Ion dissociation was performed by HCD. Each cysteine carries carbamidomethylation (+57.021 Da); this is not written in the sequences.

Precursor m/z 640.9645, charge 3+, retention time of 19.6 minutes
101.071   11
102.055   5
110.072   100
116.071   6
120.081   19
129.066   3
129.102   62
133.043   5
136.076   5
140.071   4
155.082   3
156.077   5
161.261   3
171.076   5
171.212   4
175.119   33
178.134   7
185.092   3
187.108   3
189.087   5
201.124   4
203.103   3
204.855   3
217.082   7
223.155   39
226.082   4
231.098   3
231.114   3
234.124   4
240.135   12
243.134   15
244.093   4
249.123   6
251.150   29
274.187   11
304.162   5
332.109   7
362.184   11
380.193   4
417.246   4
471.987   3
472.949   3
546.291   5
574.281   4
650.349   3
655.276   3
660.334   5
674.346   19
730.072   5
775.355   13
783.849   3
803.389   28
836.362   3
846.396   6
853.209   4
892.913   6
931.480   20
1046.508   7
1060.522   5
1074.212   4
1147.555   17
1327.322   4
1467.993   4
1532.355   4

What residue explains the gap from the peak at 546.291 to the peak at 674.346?
That is a gap of 128.055, so it matches glutamine (Q) (residue mass 128.059).

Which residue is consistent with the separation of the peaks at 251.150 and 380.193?
Observed difference: 129.043. Matching residue: glutamate (E). Residue mass: 129.043.

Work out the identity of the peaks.
175.119 = y1 +R | 304.162 = y2 +E | 417.246 = y3 +I | 546.291 = y4 +E | 674.346 = y5 +Q | 803.389 = y6 +E | 931.480 = y7 +K | 1060.522 = y8 +E | 1147.555 = y9 +S | 574.281 = y9++ | 251.150 = b2 +HL | 380.193 = b3 +E | 362.184 = b3-H2O | 223.155 = a2 | 189.087 = SE-CO internal | 217.082 = SE internal | 243.134 = LE internal | 101.071 = imm Q | 102.055 = imm E | 110.072 = imm H | 120.081 = imm F | 133.043 = imm C(cam)

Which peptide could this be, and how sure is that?
HLEFSCSEKEQEIER, 0.99

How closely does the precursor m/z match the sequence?
theoretical_mz=640.9634; error=+1.7 ppm.

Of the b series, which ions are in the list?
b2 and b3.

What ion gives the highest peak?
m/z 110.072 = imm H; the immonium ion of histidine.